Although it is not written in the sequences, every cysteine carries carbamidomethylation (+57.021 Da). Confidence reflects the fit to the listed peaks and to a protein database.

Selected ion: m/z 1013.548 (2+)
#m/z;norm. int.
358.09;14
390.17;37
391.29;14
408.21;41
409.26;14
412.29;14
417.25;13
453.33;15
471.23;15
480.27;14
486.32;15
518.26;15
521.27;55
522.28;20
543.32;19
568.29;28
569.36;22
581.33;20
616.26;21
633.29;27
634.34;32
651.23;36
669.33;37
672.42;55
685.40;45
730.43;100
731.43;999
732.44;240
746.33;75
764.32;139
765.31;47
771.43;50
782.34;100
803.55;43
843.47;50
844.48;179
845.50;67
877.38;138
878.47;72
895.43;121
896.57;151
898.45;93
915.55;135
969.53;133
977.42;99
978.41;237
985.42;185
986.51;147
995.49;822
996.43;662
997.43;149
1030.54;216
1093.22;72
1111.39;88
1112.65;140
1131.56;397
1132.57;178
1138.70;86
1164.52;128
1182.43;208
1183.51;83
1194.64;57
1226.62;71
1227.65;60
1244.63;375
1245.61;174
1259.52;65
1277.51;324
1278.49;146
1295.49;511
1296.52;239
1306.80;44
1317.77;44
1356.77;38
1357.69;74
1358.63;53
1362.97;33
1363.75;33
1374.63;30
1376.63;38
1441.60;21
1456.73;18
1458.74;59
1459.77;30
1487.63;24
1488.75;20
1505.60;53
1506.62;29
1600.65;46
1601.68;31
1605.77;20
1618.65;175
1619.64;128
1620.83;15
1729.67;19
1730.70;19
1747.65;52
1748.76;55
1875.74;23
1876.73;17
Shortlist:
- SFWM[Oxidation]TLLTDALPLLEQK[Label:2H(4)] (99%)
Modifications: oxidation on M4 and a SILAC label on K17; Chemical formula: C94H144[2H]4N20O27S; Explained intensity: 66%; Cleavages seen: 14 of 16; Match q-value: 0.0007; Protein: Nuclear pore complex protein Nup85 (NUP85, Q9BW27); Location: 572-588
Fragment assignments: 390.17 (y3-H2O+), 391.29 (y3-H2O+ isotope), 408.21 (y3+), 409.26 (y3+ isotope), 521.27 (y4+), 522.28 (y4+ isotope), 568.29 (b4+), 616.26 (y5-H2O+), 634.34 (y5+), 651.23 (b5-H2O+), 669.33 (b5+), 730.43 (y13++), 731.43 (y6+), 732.44 (y6+ isotope), 764.32 (b6-H2O+), 765.31 (b6-H2O+ isotope), 782.34 (b6+), 803.55 (y14++), 844.48 (y7+), 845.50 (y7+ isotope), 877.38 (b7-H2O+), 878.47 (b7-H2O+ isotope), 895.43 (b7+), 896.57 (y15++), 898.45 (y8-NH3+), 915.55 (y8+), 978.41 (b8-H2O+), 1030.54 (y9+), 1111.39 (b9+), 1131.56 (y10+), 1132.57 (y10+ isotope), 1164.52 (b10-H2O+), 1182.43 (b10+), 1183.51 (b10+ isotope), 1226.62 (y11-H2O+), 1244.63 (y11+), 1245.61 (y11+ isotope), 1277.51 (b11-H2O+), 1278.49 (b11-H2O+ isotope), 1295.49 (b11+), 1296.52 (b11+ isotope), 1357.69 (y12+), 1358.63 (y12+ isotope), 1374.63 (b12-H2O+), 1458.74 (y13+), 1459.77 (y13+ isotope), 1487.63 (b13-H2O+), 1488.75 (b13-H2O+ isotope), 1505.60 (b13+), 1506.62 (b13+ isotope), 1605.77 (y14+), 1618.65 (b14+), 1619.64 (b14+ isotope), 1875.74 (b16+), 1876.73 (b16+ isotope)

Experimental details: This sample is of Homo sapiens origin. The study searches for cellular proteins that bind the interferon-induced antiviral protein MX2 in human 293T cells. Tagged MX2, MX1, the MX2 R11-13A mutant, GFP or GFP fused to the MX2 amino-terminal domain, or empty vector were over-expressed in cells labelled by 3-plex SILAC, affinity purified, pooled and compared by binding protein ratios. The sample was digested using trypsin. The peptides were measured on LTQ Orbitrap Velos. Fragment m/z values are accurate only to about 0.5.